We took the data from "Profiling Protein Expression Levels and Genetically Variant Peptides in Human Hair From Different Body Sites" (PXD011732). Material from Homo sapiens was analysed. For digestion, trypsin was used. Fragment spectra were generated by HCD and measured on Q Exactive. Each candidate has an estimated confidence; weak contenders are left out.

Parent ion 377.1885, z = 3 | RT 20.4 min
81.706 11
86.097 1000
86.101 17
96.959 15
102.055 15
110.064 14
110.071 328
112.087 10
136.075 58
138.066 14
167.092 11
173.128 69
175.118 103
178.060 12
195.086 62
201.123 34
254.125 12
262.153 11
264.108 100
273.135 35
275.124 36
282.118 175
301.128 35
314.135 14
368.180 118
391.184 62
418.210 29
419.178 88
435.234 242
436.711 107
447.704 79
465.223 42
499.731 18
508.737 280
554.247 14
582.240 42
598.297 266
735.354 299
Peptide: ISGHHYPYR - 99%
Modifications: none | Formula: C52H72N16O13 | Precursor mass error: -2.5 ppm | Bonds covered: 7 of 8 | Protein's organism: Homo sapiens
Labelled peaks: 175.12 is y1, 435.23 is y3, 598.30 is y4, 735.35 is y5, 368.18 is y5^2+, 436.71 is y6^2+, 465.22 is y7^2+, 508.74 is y8^2+, 201.12 is b2, 418.21 is y3-NH3, 499.73 is y8-H2O^2+, 173.13 is a2, 167.09 is internal GH-CO, 195.09 is internal GH, 264.11 is internal SGH-H2O, 273.14 is internal HY-CO, 275.12 is internal HH, 282.12 is internal SGH, 301.13 is internal HY, 419.18 is internal SGHH, 86.10 is L/I immonium, 110.07 is H immonium, 112.09 is R-NH3 immonium, 136.08 is Y immonium